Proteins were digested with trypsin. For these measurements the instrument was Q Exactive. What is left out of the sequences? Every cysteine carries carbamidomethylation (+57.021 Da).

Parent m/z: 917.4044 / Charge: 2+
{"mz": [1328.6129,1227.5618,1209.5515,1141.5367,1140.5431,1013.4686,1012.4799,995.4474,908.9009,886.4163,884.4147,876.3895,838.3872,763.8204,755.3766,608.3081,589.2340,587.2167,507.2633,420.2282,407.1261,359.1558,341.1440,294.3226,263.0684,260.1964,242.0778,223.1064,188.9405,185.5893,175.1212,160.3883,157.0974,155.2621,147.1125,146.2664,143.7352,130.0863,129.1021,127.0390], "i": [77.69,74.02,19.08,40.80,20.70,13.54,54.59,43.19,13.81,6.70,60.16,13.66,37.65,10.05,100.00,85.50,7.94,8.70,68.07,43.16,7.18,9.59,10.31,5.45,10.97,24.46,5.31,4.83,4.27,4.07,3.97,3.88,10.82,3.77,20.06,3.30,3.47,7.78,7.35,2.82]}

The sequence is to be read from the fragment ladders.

Precursor at m/z 917.4044 and 2+, hence neutral mass 1832.794 Da.

From the C-terminus, the y series, with water plus one proton (19.018) as its origin:
y1 147.1125: +128.0947 = K
y2 260.1964: +113.0839 = L/I
y3 420.2282: +160.0318 = C(+57.02)
y4 507.2633: +87.0351 = S
y5 608.3081: +101.0448 = T
y6 755.3766: +147.0685 = F
y7 884.4147: +129.0381 = E
y8 1012.4799: +128.0652 = Q
y9 1140.5431: +128.0632 = Q
y10 1227.5618: +87.0187 = S
y11 1328.6129: +101.0511 = T
The whole peptide (MH+) lies 505.19 above the last y ion, matching residues not identified by this step

From the N-terminus, the b series, with one proton (1.007) as its origin:
b(n) 157.0974: +156.0901 = a mass that would fit R, or G + V
b(n) 359.1558: +202.0584 = a mass that would fit A + M, or D + S

The complement of y 1328.6129 lies 147.04 from b 359.1558: M(+15.99)

Partial sequence: <156.0901><202.0584>M[Oxidation]TSQQEFTSCLK. L stands for leucine or isoleucine, which have the same mass.

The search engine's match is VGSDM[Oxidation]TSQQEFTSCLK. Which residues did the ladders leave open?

VG weighs 156.090, for the gap of 156.0901.
SD weighs 202.059, for the gap of 202.0584.
Calculated mass 1832.792 Da; observed 1832.794 Da.

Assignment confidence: near certain
Fragment annotation:
755.3766 → y6+
608.3081 → y5+
1328.6129 → y11+
1227.5618 → y10+
507.2633 → y4+
884.4147 → y7+
1012.4799 → y8+
995.4474 → y8-NH3+
420.2282 → y3+
260.1964 → y2+
1140.5431 → y9+
147.1125 → y1+
1209.5515 → y10-H2O+
908.9009 → precursor-NH3++
263.0684 → int DM[Oxidation]
157.0974 → b2+
341.1440 → b4-H2O+
359.1558 → b4+
589.2340 → b6-H2O+
130.0863 → y1-NH3+
129.1021 → a2+
407.1261 → int GSDM[Oxidation]